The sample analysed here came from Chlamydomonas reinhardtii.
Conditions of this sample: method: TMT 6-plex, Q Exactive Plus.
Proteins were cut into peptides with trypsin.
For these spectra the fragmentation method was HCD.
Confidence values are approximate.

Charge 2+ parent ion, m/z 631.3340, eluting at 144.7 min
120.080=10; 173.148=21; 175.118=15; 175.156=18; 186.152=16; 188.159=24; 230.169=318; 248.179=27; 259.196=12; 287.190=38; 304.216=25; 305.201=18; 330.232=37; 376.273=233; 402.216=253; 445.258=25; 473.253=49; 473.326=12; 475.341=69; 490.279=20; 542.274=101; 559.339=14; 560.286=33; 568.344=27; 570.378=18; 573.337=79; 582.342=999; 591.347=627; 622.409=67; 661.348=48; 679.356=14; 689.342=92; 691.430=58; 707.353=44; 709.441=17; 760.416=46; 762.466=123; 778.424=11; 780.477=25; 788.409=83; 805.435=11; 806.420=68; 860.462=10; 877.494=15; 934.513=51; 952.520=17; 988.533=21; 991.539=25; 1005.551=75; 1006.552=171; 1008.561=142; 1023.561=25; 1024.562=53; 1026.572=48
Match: (+229.16)-GDAS(+79.97)FVK(+229.16)
Match confidence: confident, 99%
Runners-up: n/a
Modifications: a TMT 6/10/11-plex tag on the N-terminus, phosphorylation on S4 and a TMT 6/10/11-plex tag on K7 | Precursor mass error: +1.1 ppm | Intensity explained: 57% | Bonds covered: 6 of 6 | Organism: Chlamydomonas reinhardtii | Stretches of unproven order: none
Peak labels:
120.080=10 <imm(F)>; 173.148=21 <unassigned>; 175.118=15 <unassigned>; 175.156=18 <unassigned>; 186.152=16 <unassigned>; 188.159=24 <unassigned>; 230.169=318 <tag ion>; 248.179=27 <unassigned>; 259.196=12 <a1>; 287.190=38 <b1>; 304.216=25 <unassigned>; 305.201=18 <unassigned>; 330.232=37 <unassigned>; 376.273=233 <y1>; 402.216=253 <b2>; 445.258=25 <a3>; 473.253=49 <b3>; 473.326=12 <unassigned>; 475.341=69 <y2>; 490.279=20 <unassigned>; 542.274=101 <b4-H3PO4>; 559.339=14 <unassigned>; 560.286=33 <unassigned>; 568.344=27 <unassigned>; 570.378=18 <unassigned>; 573.337=79 <unassigned>; 582.342=999 <prec-H3PO4++>; 591.347=627 <unassigned>; 622.409=67 <y3>; 661.348=48 <unassigned>; 679.356=14 <unassigned>; 689.342=92 <b5-H3PO4>; 691.430=58 <y4-H3PO4>; 707.353=44 <unassigned>; 709.441=17 <unassigned>; 760.416=46 <unassigned>; 762.466=123 <y5-H3PO4>; 778.424=11 <unassigned>; 780.477=25 <unassigned>; 788.409=83 <b6-H3PO4>; 805.435=11 <unassigned>; 806.420=68 <unassigned>; 860.462=10 <unassigned>; 877.494=15 <y6-H3PO4>; 934.513=51 <unassigned>; 952.520=17 <unassigned>; 988.533=21 <unassigned>; 991.539=25 <unassigned>; 1005.551=75 <unassigned>; 1006.552=171 <unassigned>; 1008.561=142 <unassigned>; 1023.561=25 <unassigned>; 1024.562=53 <unassigned>; 1026.572=48 <unassigned>